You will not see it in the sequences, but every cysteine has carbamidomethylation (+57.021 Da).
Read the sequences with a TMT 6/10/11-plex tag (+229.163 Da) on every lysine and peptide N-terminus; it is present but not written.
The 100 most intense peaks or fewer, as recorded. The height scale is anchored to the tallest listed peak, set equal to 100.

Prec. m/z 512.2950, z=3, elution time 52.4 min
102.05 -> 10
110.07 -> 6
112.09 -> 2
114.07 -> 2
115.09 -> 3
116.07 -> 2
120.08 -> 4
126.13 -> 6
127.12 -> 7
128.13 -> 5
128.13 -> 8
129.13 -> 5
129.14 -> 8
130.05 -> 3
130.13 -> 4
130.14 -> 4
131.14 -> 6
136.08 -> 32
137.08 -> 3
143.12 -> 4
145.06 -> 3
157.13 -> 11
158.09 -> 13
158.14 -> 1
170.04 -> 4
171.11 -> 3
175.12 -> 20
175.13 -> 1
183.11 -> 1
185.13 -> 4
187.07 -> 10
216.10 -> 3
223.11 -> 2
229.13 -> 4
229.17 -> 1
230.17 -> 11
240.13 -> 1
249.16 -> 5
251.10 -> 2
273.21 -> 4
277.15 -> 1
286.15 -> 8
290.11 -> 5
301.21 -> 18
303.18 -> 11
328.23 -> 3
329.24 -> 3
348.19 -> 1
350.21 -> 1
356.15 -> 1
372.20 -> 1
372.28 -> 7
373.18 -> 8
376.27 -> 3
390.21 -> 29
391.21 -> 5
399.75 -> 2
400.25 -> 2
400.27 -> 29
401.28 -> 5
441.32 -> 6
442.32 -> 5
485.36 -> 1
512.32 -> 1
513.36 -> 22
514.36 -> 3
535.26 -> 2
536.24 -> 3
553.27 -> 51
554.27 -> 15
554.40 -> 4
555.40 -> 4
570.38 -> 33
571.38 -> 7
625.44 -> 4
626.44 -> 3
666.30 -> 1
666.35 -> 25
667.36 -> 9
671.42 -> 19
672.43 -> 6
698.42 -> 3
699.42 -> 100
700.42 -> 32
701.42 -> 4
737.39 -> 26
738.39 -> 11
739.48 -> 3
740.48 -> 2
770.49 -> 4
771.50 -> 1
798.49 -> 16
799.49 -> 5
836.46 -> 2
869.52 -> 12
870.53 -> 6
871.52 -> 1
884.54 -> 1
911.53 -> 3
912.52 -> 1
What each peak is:
mz,ion
175.12,y1+
303.18,y3+
390.21,y4+
553.27,y5+
666.35,y6+
737.39,y7+
836.46,y8+
301.21,b1+
400.27,b2+
570.38,b4+
699.42,b5+
798.49,b6+
869.52,b7+
158.09,y1-NH3+
229.13,y2-NH3+
286.15,y3-NH3+
372.20,y4-H2O+
373.18,y4-NH3+
535.26,y5-H2O+
536.24,y5-NH3+
273.21,a1+
372.28,a2+
485.36,a3+
671.42,a5+
770.49,a6+
143.12,LG-CO internal
145.06,SG internal
157.13,AL-CO internal
171.11,LG internal
185.13,AL internal
187.07,GE internal
216.10,SGA internal
223.11,YS-CO internal
249.16,LY-CO internal
251.10,YS internal
277.15,LY internal
348.19,ALY internal
102.05,immonium E
112.09,immonium R-NH3
136.08,immonium Y
230.17,intact tag
126.13,reporter
127.12,reporter
128.13,reporter
128.13,reporter
129.13,reporter
129.14,reporter
130.13,reporter
130.14,reporter
131.14,reporter
137.08,immonium Y 13C
158.14,AL-CO internal 13C
391.21,y4+ 13C
401.28,b2+ 13C
554.27,y5+ 13C
571.38,b4+ 13C
667.36,y6+ 13C
672.43,a5+ 13C
700.42,b5+ 13C
701.42,b5+ 13C2
738.39,y7+ 13C
771.50,a6+ 13C
799.49,b6+ 13C
870.53,b7+ 13C
871.52,b7+ 13C2
Plausible peptides:
- AVLGEVALYSGAR	99%
Chemical formula: C66[13C]4H116N17[15N]O20 | Calculated mass: 1533.8718 Da | Error: -5.6 ppm | Matched intensity: 86% | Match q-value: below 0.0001 | Protein match: Valine--tRNA ligase (Vars1, Q9Z1Q9) | Taxon: Mus musculus | Neutral mass: 1533.863 Da

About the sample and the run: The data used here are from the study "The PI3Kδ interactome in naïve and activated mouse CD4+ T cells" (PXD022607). organism=Mus musculus. The sample: material: CD4+ T cell blasts; extract: streptavidin affinity purification; mixed: p110δ-AviTag vs control pull-down, unstimulated vs TCR-stimulated. Digestion enzyme: trypsin. Data were collected with HCD fragmentation on Q Exactive Plus.